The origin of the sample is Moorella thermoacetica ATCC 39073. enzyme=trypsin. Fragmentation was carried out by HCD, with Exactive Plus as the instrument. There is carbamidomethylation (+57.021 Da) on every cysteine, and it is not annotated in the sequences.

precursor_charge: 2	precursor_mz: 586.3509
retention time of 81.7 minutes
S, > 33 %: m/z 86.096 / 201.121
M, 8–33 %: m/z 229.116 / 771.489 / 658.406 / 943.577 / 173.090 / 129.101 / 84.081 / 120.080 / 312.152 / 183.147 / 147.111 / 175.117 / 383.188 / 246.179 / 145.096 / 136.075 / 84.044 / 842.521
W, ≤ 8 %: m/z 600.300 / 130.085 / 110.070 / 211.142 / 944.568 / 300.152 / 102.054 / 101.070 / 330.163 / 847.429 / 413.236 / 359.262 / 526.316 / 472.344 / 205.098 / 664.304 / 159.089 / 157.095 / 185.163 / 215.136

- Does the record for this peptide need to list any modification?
  No, none.

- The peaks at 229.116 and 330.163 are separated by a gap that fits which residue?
  Peak-to-peak difference 101.047; matches threonine (T), residue mass 101.048.

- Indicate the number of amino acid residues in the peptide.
  The peptide has 11 residues.

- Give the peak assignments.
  {"y1": 147.111, "y2": 246.179, "y3": 359.262, "y4": 472.344, "y6": 658.406, "y7": 771.489, "y8": 842.521, "y9": 943.577, "b2": 229.116, "b3": 330.163, "y1-H2O": 129.101, "y1-NH3": 130.085, "b3-H2O": 312.152, "b4-H2O": 383.188, "a2": 201.121, "internal-TA-CO": 145.096, "internal-TA": 173.090, "internal-IT": 215.136, "internal-LAD": 300.152, "internal-LADL": 413.236, "imm(K-NH3)": 84.081, "imm(L/I)": 86.096}

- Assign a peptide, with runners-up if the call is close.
  #1 DITALADLLVK (0.99)